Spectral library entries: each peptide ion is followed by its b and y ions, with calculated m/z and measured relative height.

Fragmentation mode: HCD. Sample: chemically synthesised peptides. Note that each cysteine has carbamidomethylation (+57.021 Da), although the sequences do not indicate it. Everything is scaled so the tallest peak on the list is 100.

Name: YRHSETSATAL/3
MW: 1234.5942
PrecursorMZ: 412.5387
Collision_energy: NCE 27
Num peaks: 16
132.102 100 y1+
203.139 26 y2+
320.172 7 b2+
337.156 9 b5++
387.680 26 b6++
431.196 60 b7++
457.231 5 b3+
466.715 47 b8++
517.239 33 b9++
544.263 14 b4+
552.757 12 b10++
673.305 16 b5+
774.353 12 b6+
861.385 9 b7+
932.422 19 b8+
1033.470 5 b9+

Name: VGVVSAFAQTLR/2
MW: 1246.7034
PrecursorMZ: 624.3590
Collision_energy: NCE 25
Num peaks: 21
157.097 6 b2+
175.119 3 y1+
256.166 56 b3+
288.203 3 y2+
355.234 17 b4+
389.251 6 y3+
442.266 4 b5+
447.246 1 y8++
496.780 8 y9++
513.303 8 b6+
517.309 11 y4+
546.314 2 y10++
588.346 23 y5+
660.372 3 b7+
731.409 2 b8+
735.415 47 y6+
806.452 33 y7+
893.484 100 y8+
992.552 40 y9+
1091.621 2 y10+
1148.642 5 y11+

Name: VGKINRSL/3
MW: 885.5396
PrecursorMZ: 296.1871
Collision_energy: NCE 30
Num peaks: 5
365.732 7 y6++
375.235 6 y3+
394.243 8 y7++
489.278 59 y4+
602.362 100 y5+

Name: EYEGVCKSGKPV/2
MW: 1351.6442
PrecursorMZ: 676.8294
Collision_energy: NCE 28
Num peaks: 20
215.139 100 y2+
293.113 10 b2+
400.255 3 y4+
422.156 3 b3+
466.255 7 y9++
479.177 3 b4+
487.287 5 y5+
530.776 12 y10++
569.763 4 b10++
578.246 3 b5+
612.308 9 y11++
615.382 5 y6+
618.290 6 b11++
775.413 19 y7+
874.482 3 y8+
931.503 17 y9+
953.403 6 b8+
1010.425 5 b9+
1060.546 14 y10+
1138.520 49 b10+

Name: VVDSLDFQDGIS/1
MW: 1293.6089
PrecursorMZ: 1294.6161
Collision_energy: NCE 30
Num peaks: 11
199.144 47 b2+
314.171 59 b3+
401.203 61 b4+
514.287 26 b5+
519.241 19 y5+
629.314 100 b6+
666.309 11 y6+
776.383 31 b7+
904.441 14 b8+
1019.468 13 b9+
1076.490 21 b10+

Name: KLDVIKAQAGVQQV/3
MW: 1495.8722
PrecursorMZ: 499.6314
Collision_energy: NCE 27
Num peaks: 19
118.086 41 y1+
242.186 7 b2+
246.145 17 y2+
357.213 12 b3+
448.782 6 b8++
456.282 16 b4+
473.272 12 y4+
484.300 6 b9++
512.811 35 b10++
562.345 100 b11++
569.366 51 b5+
601.330 4 y6+
626.375 82 b12++
690.404 29 b13++
697.461 5 b6+
768.498 4 b7+
896.556 7 b8+
1024.615 4 b10+
1123.683 7 b11+

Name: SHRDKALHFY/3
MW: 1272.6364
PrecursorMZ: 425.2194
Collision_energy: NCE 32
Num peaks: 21
182.081 35 y1+
191.103 3 b3++
225.098 17 b2+
248.617 4 b4++
312.664 5 b5++
329.150 16 y2+
348.183 3 b6++
381.199 8 b3+
404.725 3 b7++
447.229 2 y7++
466.208 5 y3+
473.254 100 b8++
496.226 13 b4+
525.280 3 y8++
546.789 5 b9++
579.293 2 y4+
593.809 3 y9++
624.321 5 b5+
650.330 2 y5+
695.358 8 b6+
808.442 11 b7+

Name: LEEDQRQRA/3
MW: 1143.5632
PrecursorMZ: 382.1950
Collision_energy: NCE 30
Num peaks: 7
243.134 6 b2+
246.156 2 y2+
329.691 62 y5++
374.215 4 y3+
387.204 10 y6++
451.726 42 y7++
516.247 100 y8++

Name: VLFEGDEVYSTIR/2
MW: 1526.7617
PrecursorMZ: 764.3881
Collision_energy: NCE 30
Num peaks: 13
175.119 26 y1+
213.160 64 b2+
360.228 10 b3+
476.283 23 y4+
639.346 49 y5+
658.312 9 y11++
714.854 5 y12++
738.414 24 y6+
867.457 27 y7+
982.484 20 y8+
1039.505 100 y9+
1168.548 61 y10+
1315.616 68 y11+